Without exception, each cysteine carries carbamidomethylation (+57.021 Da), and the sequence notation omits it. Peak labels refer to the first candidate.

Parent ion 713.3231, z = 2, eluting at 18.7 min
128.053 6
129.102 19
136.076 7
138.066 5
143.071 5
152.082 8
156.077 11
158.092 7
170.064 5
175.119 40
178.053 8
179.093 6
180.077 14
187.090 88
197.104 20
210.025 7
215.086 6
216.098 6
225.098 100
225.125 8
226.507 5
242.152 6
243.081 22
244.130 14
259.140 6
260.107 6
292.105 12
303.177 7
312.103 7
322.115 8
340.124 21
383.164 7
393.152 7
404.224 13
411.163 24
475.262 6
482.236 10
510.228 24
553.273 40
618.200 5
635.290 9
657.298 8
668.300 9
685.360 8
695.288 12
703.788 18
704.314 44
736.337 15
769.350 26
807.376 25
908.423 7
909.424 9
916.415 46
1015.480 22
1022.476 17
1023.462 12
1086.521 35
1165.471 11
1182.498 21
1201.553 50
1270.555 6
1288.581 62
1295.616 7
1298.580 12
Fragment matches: b2 = 225.098, y11 = 1288.581, y10 = 1201.553, y7 = 916.415, prec-H2O²⁺ = 704.314, y1 = 175.119, y4 = 553.273, y9 = 1086.521, y6 = 769.350, b5 = 510.228, b4 = 411.163, y8 = 1015.480, b3 = 340.124, a2 = 197.104, a5 = 482.236, y5 = 668.300, b6 = 657.298, b3-H2O = 322.115, imm Y = 136.076, a4 = 383.164, y1-NH3 = 158.092, b4-H2O = 393.152, y2-NH3 = 259.140
Call: HSDAVFTDNYTR (99%)
Molecular formula: C61H88N18O22
Theoretical neutral mass: 1424.6321 Da
Backbone bonds with an ion: 9 of 11
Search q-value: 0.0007
From protein: VIP peptides (VIP, P01282)
Protein positions: 125-136
Species: Homo sapiens
Order not fixed by the main ion series: N9-T11

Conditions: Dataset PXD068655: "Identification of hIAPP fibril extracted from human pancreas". The specimen is from Homo sapiens. Conditions of this sample: material: pancreas, extracted amyloid fibrils; extract: HFIP-treated fibrils, SDS-PAGE gel band at hIAPP size, in-gel tryptic digest. Peptides were produced with trypsin as the protease. Recorded with HCD fragmentation (instrument: Q Exactive).